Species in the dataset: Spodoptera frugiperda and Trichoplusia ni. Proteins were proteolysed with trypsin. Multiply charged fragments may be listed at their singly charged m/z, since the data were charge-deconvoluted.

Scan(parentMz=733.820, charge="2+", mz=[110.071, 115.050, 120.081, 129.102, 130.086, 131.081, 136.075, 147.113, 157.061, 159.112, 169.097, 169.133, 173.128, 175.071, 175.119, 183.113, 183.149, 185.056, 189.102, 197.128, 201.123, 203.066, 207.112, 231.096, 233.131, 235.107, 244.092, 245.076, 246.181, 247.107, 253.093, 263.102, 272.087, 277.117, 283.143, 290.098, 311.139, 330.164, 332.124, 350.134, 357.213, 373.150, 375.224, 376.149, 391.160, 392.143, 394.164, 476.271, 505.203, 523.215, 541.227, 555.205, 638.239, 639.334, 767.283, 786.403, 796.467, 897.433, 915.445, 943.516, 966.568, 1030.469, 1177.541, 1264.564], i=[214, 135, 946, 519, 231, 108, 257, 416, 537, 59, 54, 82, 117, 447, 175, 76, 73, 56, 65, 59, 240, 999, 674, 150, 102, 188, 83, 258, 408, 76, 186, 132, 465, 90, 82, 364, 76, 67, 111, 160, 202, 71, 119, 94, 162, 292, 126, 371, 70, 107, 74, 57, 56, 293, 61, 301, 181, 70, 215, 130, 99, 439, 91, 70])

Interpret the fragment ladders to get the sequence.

The precursor at m/z 733.820 with charge 2+ has a neutral mass of 1465.625 Da.

The y series is read from the C-terminus and starts from water plus a proton (19.018):
y1 147.113: +128.095 = K
y2 246.181: +99.068 = V
y3 375.224: +129.043 = E
y4 476.271: +101.047 = T
y5 639.334: +163.063 = Y
y6 786.403: +147.069 = F
y7 915.445: +129.042 = E
y8 1030.469: +115.024 = D
y9 1177.541: +147.072 = F
y10 1264.564: +87.023 = S
Last y ion to MH+: 202.07 = a gap consistent with A + M, or D + S

b ions read from the N-terminal end; the starting point is a proton (1.007):
b2 203.066: +202.059 = a gap consistent with A + M, or D + S
b3 290.098: +87.032 = S

Reading, N- to C-terminus: <gap 202.059>SFDEFYTEVK (unresolved stretches are given as masses).

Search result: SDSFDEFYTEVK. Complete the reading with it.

Gap 202.059 -> SD (202.059)
The peptide's calculated mass is 1465.625 Da.

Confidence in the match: 0.99
Annotated peaks: 203.07: b2, 120.08: immonium F, 207.11: int SF-CO, 129.10: y1-H2O, 272.09: b3-H2O, 175.07: a2, 1030.47: y8, 147.11: y1, 246.18: y2, 476.27: y4, 290.10: b3, 786.40: y6, 639.33: y5, 392.14: int FDE, 245.08: int DE, 136.08: immonium Y, 130.09: y1-NH3, 915.45: y7, 357.21: y3-H2O, 235.11: int SF, 350.13: int DSF, 231.10: int TE, 263.10: int FD, 375.22: y3, 332.12: int DSF-H2O, 1177.54: y9, 277.12: int EF, 283.14: int FY-CO, 311.14: int FY, 541.23: int EFYT, 897.43: y7-H2O, 1264.56: y10, 330.16: int TEV, 555.21: int DEFY, 185.06: b2-H2O